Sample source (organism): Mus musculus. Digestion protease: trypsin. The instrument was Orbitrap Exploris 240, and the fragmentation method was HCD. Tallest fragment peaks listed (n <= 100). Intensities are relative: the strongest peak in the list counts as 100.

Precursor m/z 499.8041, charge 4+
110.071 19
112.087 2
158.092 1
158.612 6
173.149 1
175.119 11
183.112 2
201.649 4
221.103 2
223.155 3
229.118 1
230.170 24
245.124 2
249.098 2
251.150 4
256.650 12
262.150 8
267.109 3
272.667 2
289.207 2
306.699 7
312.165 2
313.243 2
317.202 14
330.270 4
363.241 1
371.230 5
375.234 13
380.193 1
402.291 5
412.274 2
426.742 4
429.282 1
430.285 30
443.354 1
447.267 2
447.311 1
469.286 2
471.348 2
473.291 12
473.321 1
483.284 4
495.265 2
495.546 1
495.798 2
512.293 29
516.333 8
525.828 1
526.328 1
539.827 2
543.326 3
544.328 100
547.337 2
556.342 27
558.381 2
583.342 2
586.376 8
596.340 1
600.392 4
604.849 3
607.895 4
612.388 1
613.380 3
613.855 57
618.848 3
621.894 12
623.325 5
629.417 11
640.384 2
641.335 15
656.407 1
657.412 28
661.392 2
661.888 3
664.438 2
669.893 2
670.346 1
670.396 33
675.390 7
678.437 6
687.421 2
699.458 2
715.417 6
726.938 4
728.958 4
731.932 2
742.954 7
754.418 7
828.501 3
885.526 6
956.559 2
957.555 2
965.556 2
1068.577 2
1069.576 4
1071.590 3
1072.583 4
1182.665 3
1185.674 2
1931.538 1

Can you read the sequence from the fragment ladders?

Precursor neutral mass is 1995.187 Da (m/z 499.8041, charge state 4+).

For the y series, read from the C-terminus and start from water plus a proton (19.018):
y1 175.119: +156.101 = R
y2 262.150: +87.031 = S
y3 375.234: +113.084 = L/I
y4 512.293: +137.059 = H
y5 641.335: +129.042 = E
y6 754.418: +113.083 = L/I
Spacing between the final y ion and MH+: 1241.78 = a gap (residues unknown)

b series from the N-terminal end, starting value H+ (1.007):
b1 317.202: +316.195 = S with the terminal +229.16
b2 430.285: +113.083 = L/I
b3 544.328: +114.043 = N
b4 657.412: +113.084 = L/I
b6 885.526: +228.114 = a gap consistent with D + L/I, or E + V

Given the precursor mass, the b ion at 885.526 and the y ion at 754.418 break bonds that are 357.26 apart: K(+229.16)

Combined: (tmt)-SLNL[228.114]K(tmt)LEHLSR. These steps give only the mass of each gap. L is written for L/I.

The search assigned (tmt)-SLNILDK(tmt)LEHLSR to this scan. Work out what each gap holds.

LD accounts for the 228.114 gap (calc. 228.111).
Whole peptide: calculated 1995.188 Da, measured 1995.187.

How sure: almost certain, 99%
Assigned peaks: 175.119 y1, 262.150 y2, 375.234 y3, 512.293 y4, 256.650 y4++, 641.335 y5, 754.418 y6, 556.342 y7++, 371.230 y7+++, 613.855 y8++, 670.396 y9++, 447.267 y9+++, 726.938 y10++, 317.202 b1, 430.285 b2, 544.328 b3, 657.412 b4, 885.526 b6, 621.894 b7++, 678.437 b8++, 742.954 b9++, 158.092 y1-NH3, 245.124 y2-NH3, 495.265 y4-NH3, 623.325 y5-H2O, 312.165 y5-H2O++, 547.337 y7-H2O++, 604.849 y8-H2O++, 661.392 y9-H2O++, 661.888 y9-NH3++, 412.274 b2-H2O, 640.384 b4-NH3, 613.380 b7-NH3++, 289.207 a1, 402.291 a2, 516.333 a3, 629.417 a4, 495.546 precursor-NH3++++, 223.155 int HL-CO, 229.118 int LD, 249.098 int EH-H2O, 251.150 int HL, 267.109 int EH, 380.193 int LEH, 443.354 int K(tmt)L-CO, 471.348 int K(tmt)L, 473.291 int DK(tmt), 586.376 int LDK(tmt), 600.392 int K(tmt)LE, 699.458 int ILDK(tmt), 715.417 int DK(tmt)LE, 110.071 Imm-H, 112.087 Imm-R-NH3, 230.170 cleaved tag, 495.798 precursor-NH3++++ isotope